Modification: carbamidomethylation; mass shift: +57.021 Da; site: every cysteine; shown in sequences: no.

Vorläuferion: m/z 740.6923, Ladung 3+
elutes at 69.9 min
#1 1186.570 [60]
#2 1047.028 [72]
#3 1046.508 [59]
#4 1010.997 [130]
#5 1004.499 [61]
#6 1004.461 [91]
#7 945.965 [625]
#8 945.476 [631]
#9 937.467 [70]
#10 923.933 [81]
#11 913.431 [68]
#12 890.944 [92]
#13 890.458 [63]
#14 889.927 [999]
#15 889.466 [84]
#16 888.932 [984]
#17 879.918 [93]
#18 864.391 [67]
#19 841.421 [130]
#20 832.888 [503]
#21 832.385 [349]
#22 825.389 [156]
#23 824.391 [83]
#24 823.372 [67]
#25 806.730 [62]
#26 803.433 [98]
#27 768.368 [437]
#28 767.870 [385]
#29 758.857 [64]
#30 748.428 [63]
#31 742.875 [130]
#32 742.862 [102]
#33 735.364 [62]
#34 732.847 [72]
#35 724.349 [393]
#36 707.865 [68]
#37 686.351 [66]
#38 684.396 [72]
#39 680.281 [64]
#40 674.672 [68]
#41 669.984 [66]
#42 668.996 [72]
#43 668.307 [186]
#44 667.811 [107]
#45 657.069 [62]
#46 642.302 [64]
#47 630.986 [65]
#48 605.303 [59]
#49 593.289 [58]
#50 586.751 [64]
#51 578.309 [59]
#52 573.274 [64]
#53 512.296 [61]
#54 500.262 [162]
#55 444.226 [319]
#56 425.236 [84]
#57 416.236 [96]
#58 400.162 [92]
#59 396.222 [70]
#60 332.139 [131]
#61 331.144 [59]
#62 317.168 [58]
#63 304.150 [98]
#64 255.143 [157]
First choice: GAAMIIESLGLCYHLHCFK
Match probability: 99%
Mods: only the fixed ones; Theoretical neutral mass: 2219.0690 Da; Cleavages seen: 11 of 18; Species: Homo sapiens; Measured neutral mass: 2219.055 Da; Order not shown by the fragments: G1-A2, G10-C12, L15-K19
Ion assignments: b4 331.144, a5 416.236, b5 444.226, y10++ 667.811, b7 686.351, y11++ 724.349, b14++ 758.857, y12++ 767.870, y12++ isotope 768.368, y13-H2O++ 823.372, y6-NH3 824.391, y13++ 832.385, y13++ isotope 832.888, y6 841.421, y14-H2O++ 879.918, y14++ 888.932, y15++ 945.476, y7 1004.461, y16++ 1010.997, y17++ 1046.508

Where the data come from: Source species: Homo sapiens. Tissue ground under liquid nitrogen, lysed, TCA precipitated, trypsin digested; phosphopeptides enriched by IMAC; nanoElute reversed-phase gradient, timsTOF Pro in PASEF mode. Recorded for this sample: material: esophagogastric junction tissue. Proteolytic enzyme: trypsin.